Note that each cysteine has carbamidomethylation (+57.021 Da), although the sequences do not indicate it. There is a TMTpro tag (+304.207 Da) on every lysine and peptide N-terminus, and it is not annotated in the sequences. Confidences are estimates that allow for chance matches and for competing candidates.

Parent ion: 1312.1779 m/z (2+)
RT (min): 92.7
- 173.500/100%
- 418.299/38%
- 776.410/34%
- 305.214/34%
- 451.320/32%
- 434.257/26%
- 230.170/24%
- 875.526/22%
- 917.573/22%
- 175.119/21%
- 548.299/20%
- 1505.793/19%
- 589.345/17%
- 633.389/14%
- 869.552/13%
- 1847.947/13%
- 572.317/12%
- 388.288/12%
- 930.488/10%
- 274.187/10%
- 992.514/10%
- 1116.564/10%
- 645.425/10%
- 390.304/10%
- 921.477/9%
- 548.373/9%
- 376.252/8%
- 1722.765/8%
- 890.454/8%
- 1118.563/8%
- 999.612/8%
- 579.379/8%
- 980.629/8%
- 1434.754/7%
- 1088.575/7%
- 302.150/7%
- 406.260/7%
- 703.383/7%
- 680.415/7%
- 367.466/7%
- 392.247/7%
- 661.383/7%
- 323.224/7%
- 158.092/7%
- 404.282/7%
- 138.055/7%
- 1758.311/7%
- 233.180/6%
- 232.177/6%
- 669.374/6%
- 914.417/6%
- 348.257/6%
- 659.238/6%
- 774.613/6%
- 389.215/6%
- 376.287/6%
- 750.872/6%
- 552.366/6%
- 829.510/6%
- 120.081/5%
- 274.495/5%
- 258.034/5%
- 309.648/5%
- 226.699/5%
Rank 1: ENLDGGLDASEILASSSAPGFIR
Confidence: near certain
Mods: only the fixed ones | Elemental formula: C107[13C]7H184N28[15N]2O40 | Calculated mass: 2622.3462 Da | Precursor error: -1.9 ppm | Bonds covered: 11 of 22 | Protein match: Tyrosine-protein kinase (Abl2, F1M0N1) | Protein positions: 588-610 | Organism: Rattus norvegicus
Peak labels:
175.119 → y1
589.345 → y5
921.477 → y9
992.514 → y10
1434.754 → y14
1505.793 → y15
1847.947 → y19
434.257 → b1
548.299 → b2
661.383 → b3
776.410 → b4
890.454 → b6
1118.563 → b8
158.092 → y1-17
572.317 → y5-17
1088.575 → y11-17
406.260 → a1
633.389 → a3
302.150 → int(PGF)
120.081 → imm. F
305.214 → tag ion

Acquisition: The sample under study is from Rattus norvegicus. Sample details: material: whole brain. Cleaved with trypsin. Tandem mass spectra were obtained on Orbitrap Fusion by means of HCD fragmentation.